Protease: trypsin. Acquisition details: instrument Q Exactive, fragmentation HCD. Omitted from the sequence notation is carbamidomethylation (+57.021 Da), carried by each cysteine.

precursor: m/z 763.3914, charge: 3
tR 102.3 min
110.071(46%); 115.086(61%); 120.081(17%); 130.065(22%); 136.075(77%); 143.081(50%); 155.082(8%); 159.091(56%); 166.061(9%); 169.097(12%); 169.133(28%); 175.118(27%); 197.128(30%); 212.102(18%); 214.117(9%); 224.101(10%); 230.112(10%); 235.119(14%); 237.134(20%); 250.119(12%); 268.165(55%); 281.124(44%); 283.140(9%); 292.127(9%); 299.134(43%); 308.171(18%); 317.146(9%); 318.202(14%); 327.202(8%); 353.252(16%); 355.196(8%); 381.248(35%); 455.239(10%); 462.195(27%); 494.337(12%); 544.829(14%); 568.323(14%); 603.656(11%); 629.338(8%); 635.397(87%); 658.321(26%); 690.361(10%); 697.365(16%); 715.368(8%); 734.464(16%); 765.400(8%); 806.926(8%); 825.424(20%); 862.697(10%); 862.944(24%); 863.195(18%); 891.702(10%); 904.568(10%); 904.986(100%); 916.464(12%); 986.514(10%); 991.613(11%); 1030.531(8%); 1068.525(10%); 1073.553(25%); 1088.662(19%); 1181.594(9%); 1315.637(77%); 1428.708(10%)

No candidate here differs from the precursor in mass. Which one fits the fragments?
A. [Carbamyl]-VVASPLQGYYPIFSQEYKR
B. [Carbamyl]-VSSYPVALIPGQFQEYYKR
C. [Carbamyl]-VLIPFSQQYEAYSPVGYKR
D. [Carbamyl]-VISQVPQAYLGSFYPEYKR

Answer: B

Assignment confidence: high, 90%
Annotation:
mz,ion
175.118,y1
629.338,y4
1315.637,y10
658.321,y10^2+
1428.708,y11
806.926,y13^2+
904.986,y15^2+
986.514,y16^2+
1073.553,y18^2+
143.081,b1
230.112,b2
317.146,b3
212.102,b2-H2O
299.134,b3-H2O
462.195,b4-H2O
115.086,a1
155.082,int. PG
169.133,int. PV-CO
197.128,int. PV
268.165,int. PVA
283.140,int. PGQ
381.248,int. PVAL
120.081,imm(F)
136.075,imm(Y)